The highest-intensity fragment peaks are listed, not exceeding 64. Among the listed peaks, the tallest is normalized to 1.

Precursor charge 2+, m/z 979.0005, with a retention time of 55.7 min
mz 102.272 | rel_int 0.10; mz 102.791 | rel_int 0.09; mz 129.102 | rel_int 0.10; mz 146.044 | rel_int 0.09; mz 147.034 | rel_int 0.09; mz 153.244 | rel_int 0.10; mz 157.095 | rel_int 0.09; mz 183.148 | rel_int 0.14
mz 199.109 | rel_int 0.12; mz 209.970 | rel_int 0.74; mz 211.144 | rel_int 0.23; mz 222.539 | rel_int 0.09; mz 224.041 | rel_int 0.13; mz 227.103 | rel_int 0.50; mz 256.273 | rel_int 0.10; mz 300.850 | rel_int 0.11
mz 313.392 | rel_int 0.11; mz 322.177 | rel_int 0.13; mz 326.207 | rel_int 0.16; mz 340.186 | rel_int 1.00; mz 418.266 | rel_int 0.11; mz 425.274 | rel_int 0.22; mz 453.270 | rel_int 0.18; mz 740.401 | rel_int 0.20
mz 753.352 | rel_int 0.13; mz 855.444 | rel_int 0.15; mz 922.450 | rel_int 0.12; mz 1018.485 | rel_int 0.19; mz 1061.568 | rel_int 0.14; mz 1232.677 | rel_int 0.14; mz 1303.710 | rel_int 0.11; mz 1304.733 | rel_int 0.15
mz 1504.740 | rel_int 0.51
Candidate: LPELPELFYDSLQQHK
Confidence: high
Also possible: n/a
Molecular formula: C91H137N21O27
Calculated mass: 1955.9993 Da
Error: -6.6 ppm
Cleavages seen: 5 of 15
Observed mass: 1955.986 Da
Order not fixed by the main ion series: L1-P2, P5-F8, Y9-D10, S11-K16
Fragment assignments:
m/z 740.40: y6
m/z 1018.49: y8
m/z 1504.74: y12
m/z 211.14: b2
m/z 340.19: b3
m/z 453.27: b4
m/z 129.10: y1-H2O
m/z 322.18: b3-H2O
m/z 183.15: a2
m/z 425.27: a4
m/z 199.11: int. PE-CO
m/z 227.10: int. PE

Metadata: Enzymatic digestion was performed using trypsin. Acquisition was done on Q Exactive HF.